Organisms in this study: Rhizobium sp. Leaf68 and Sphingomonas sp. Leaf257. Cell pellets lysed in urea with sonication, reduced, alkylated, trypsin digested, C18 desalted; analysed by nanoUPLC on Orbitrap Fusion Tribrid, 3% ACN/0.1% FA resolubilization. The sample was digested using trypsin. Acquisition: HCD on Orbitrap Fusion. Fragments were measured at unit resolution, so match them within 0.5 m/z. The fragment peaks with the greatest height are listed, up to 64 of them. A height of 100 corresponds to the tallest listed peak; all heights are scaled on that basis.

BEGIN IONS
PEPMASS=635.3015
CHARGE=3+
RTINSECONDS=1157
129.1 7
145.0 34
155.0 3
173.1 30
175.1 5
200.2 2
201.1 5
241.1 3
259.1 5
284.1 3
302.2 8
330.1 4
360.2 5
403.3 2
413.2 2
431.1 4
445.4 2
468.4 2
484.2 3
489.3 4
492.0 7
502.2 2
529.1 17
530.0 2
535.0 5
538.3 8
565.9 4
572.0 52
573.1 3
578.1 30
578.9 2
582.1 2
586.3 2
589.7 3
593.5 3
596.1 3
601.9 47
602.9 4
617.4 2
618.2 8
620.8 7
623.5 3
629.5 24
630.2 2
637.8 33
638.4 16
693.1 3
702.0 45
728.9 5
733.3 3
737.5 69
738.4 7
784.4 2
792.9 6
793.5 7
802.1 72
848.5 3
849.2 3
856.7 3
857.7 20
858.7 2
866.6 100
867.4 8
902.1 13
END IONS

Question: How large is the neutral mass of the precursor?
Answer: The value is 1902.883 Da, the product of (m/z − 1.00728) and 3.

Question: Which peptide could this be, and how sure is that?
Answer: {"TAEEAKAQWRDEENAR": "99%"}

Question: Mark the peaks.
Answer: 866.6 y14++; 802.1 y13++; 737.5 y12++; 601.9 y15+++; 702.0 y11++; 145.0 a2; 637.8 y10++; 173.1 b2; 578.1 y14+++ or b10-NH3++; 857.7 y14-H2O++ or y14-NH3++; 529.1 y13-H2O+++ or y8-H2O++; 902.1 y15++; 302.2 b3; 618.2 y5; 538.3 y8++; 175.1 y1; 360.2 y3; 489.3 y4; 431.1 b4; 733.3 y6; 284.1 b3-H2O; 484.2 b5-H2O; 155.0 b2-H2O; 630.2 b6; 502.2 b5; 413.2 b4-H2O

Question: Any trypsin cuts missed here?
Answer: 2, namely after K6 and R10.

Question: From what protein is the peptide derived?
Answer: DUF2171 domain-containing protein (N4G62_07690, A0ABU5LPN5, Sphingomonas sanguinis), residues 339 to 354; it is shared, with other genes numbering 4.